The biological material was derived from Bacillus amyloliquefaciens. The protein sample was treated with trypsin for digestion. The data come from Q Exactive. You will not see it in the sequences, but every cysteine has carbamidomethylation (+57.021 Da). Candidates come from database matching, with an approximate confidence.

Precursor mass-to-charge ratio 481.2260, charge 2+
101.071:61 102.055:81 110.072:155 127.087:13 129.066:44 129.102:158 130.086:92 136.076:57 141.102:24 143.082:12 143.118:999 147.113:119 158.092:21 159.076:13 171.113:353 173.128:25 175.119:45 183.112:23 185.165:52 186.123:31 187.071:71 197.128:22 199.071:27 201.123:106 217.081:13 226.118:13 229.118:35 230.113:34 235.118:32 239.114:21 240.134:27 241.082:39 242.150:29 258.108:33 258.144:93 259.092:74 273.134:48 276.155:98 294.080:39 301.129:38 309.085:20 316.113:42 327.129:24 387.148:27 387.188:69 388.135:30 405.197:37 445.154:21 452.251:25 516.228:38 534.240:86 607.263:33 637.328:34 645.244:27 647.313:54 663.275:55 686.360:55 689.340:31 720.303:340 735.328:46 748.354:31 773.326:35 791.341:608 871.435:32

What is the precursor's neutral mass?
Evaluating 2 × (m/z − 1.00728) gives 960.437 Da.

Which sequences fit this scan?
GLAGEEEEK 99%

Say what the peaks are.
a(2)+: 143.118
y(7)+: 791.341
b(2)+: 171.113
y(6)+: 720.303
y(1)-H2O+: 129.102
y(1)+: 147.113
y(2)+: 276.155
y(2)-H2O+: 258.144
y(1)-NH3+: 130.086
y(4)+: 534.240
E immonium: 102.055
int. EE: 259.092
int. GE: 187.071
y(3)-H2O+: 387.188
int. AG-CO: 101.071
int. AG: 129.066
int. GEE: 316.113
int. EE-H2O: 241.082
y(4)-H2O+: 516.228
y(3)+: 405.197
y(7)-H2O+: 773.326
int. AGE: 258.108
int. EEE: 388.135
b(3)+: 242.150
int. AGEE: 387.148
int. GEEE: 445.154
int. GE-CO: 159.076